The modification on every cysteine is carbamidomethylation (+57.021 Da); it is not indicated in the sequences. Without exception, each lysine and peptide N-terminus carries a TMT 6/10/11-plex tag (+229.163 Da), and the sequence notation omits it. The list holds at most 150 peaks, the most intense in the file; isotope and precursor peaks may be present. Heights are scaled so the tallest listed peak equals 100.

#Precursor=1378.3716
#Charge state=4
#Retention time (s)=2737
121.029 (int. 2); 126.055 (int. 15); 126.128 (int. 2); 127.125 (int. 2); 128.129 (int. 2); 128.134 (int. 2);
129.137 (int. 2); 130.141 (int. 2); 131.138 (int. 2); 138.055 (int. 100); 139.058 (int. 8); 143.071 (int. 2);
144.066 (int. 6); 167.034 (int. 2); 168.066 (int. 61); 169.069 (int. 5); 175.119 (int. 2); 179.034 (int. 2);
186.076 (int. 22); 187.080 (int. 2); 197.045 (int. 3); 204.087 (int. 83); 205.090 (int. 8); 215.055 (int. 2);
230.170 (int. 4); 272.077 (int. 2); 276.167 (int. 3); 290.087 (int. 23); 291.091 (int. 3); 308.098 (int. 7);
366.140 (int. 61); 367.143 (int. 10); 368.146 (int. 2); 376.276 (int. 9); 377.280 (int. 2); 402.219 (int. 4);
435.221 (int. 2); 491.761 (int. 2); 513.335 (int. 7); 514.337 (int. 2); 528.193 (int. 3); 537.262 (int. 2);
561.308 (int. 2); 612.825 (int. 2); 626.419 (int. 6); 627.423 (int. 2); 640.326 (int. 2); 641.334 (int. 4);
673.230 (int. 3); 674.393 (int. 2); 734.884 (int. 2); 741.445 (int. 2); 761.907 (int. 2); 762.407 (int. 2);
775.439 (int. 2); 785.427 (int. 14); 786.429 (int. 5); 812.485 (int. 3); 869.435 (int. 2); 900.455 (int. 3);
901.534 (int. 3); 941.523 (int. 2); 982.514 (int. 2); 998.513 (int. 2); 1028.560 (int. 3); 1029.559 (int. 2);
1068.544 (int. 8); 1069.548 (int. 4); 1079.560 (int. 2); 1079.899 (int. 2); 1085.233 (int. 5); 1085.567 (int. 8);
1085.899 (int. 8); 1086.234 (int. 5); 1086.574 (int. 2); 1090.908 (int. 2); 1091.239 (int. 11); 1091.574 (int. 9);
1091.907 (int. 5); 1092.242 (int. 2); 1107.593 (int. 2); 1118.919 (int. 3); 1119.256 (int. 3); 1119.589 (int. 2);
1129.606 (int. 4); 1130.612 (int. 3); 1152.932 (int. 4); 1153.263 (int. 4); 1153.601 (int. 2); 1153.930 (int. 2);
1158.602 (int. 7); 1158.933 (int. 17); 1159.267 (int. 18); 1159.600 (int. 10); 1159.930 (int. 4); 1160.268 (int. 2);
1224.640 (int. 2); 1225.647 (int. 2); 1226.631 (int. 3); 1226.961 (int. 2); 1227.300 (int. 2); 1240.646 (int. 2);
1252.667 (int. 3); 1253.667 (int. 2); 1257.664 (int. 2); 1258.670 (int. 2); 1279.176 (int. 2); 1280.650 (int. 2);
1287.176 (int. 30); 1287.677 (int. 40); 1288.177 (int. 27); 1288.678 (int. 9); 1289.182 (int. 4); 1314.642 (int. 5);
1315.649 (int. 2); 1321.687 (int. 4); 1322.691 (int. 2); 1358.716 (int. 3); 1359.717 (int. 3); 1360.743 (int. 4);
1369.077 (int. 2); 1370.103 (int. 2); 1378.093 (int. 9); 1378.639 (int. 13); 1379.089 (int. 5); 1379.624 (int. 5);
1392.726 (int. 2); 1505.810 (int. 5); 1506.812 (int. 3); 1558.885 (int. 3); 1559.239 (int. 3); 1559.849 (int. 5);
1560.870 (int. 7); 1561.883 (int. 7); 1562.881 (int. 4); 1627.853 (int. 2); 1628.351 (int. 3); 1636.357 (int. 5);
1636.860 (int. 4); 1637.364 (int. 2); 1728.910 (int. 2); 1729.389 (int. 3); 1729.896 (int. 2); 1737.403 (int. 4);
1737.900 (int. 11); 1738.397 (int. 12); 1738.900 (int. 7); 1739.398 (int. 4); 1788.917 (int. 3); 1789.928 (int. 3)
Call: GDTHTQILEGLQFN(HexNAc4Hex7NeuGc1)LTQTSEADIHK picked at isotope +2
Reliability: probable
Also possible: none
Modifications: an N-glycan of composition HexNAc4Hex7NeuGc1 on N14; Molecular formula: C221[13C]8H369N41[15N]2O111; Calculated mass: 5507.4761 Da; Share of listed intensity explained: 51%; Bonds covered: 17 of 24; Neutral mass: 5509.457 Da (M+2 peak); Residues the ladder does not order: G1-D2, T3-H4, T5-Q6, L8-E9, L11-Q12, F13-L15
Peak assignments:
* 126.128 = reporter ion
* 127.125 = reporter ion
* 128.129 = reporter ion
* 128.134 = reporter ion
* 129.137 = reporter ion
* 130.141 = reporter ion
* 131.138 = reporter ion
* 138.055 = oxonium HexNAc fragment
* 139.058 = oxonium HexNAc fragment isotope
* 144.066 = oxonium HexNAc fragment
* 168.066 = oxonium HexNAc-2H2O
* 169.069 = oxonium HexNAc-2H2O isotope
* 186.076 = oxonium HexNAc-H2O
* 187.080 = oxonium HexNAc-H2O isotope
* 204.087 = oxonium HexNAc
* 205.090 = oxonium HexNAc isotope
* 230.170 = cleaved tag
* 290.087 = oxonium NeuGc-H2O
* 291.091 = oxonium NeuGc-H2O isotope
* 308.098 = oxonium NeuGc
* 366.140 = oxonium HexHexNAc
* 367.143 = oxonium HexHexNAc isotope
* 368.146 = oxonium HexHexNAc 2nd isotope
* 376.276 = y1
* 377.280 = y1 isotope
* 402.219 = b2
* 435.221 = b6^2+
* 491.761 = b7^2+
* 513.335 = y2
* 514.337 = y2 isotope
* 528.193 = oxonium Hex2HexNAc
* 612.825 = b9^2+
* 626.419 = y3
* 627.423 = y3 isotope
* 640.326 = b4
* 641.334 = b10^2+
* 741.445 = y4
* 761.907 = b12^2+
* 762.407 = b12^2+ isotope
* 812.485 = y5
* 869.435 = b6
* 941.523 = y6
* 982.514 = b7
* 1028.560 = y7
* 1029.559 = y7 isotope
* 1129.606 = y8
* 1130.612 = y8 isotope
* 1224.640 = b9
* 1225.647 = b9 isotope
* 1240.646 = y9-17
* 1257.664 = y9
* 1258.670 = y9 isotope
* 1358.716 = y10
* 1359.717 = y10 isotope
* 1627.853 = Y0^2+
* 1628.351 = Y0^2+ isotope
* 1729.389 = Y1^2+
* 1729.896 = Y1^2+ isotope

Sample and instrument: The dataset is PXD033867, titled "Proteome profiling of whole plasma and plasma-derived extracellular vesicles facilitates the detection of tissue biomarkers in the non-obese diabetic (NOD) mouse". The sample analysed here came from Mus musculus. Plasma depleted of albumin, transferrin and IgG, TMT 10-plex labelled, peptides fractionated by HiRIEF (IPG 3-10), then LC-MS/MS on Q Exactive HF. Experimental condition: strain: NOD; fraction: HiRIEF fraction 02. The peptides result from digestion with trypsin. The fragmentation method was HCD, and the measurements were made on Q Exactive HF.